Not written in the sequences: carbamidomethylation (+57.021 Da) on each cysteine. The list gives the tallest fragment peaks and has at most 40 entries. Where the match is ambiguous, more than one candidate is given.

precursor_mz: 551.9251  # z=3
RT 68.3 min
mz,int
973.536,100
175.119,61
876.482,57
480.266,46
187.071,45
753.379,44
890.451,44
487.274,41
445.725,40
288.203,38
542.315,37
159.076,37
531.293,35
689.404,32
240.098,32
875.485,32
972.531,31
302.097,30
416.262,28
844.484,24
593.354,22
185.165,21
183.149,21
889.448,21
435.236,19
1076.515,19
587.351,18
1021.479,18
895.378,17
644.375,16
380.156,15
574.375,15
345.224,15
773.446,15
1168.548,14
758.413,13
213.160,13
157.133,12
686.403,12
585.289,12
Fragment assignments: 175.119 y1 +R, 480.266 y4 +PAH, 593.354 y5 +L, 753.379 y6 +C, 445.725 y7 2+ +H, 1021.479 y8 +M, 1168.548 y9 +F, 187.071 b2 +AD, 302.097 b3 +D, 159.076 a2
Match: ADDALFMHCLPAHR [confident, 99%]
Modifications: only the fixed ones; Elemental formula: C71H108N22O20S2; Monoisotopic mass: 1652.7552 Da; Precursor error: -1.0 ppm; Backbone bonds with an ion: 9 of 13; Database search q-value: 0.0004; From protein: Ornithine carbamoyltransferase (argF, Q1LJA1); Species: Cupriavidus metallidurans; Precursor neutral mass: 1652.753 Da; Peptide ends: one end was not made by the enzyme; Order not shown by the fragments: A1-D2, A4-L5, P11-H13

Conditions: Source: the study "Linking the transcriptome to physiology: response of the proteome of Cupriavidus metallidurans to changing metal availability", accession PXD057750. The sample originates from Cupriavidus metallidurans CH34. Sample details: medium: Tris-buffered mineral salt medium with sodium gluconate. The digest was prepared with trypsin. For these measurements the instrument was Orbitrap Exploris 480 and fragmentation was done by HCD.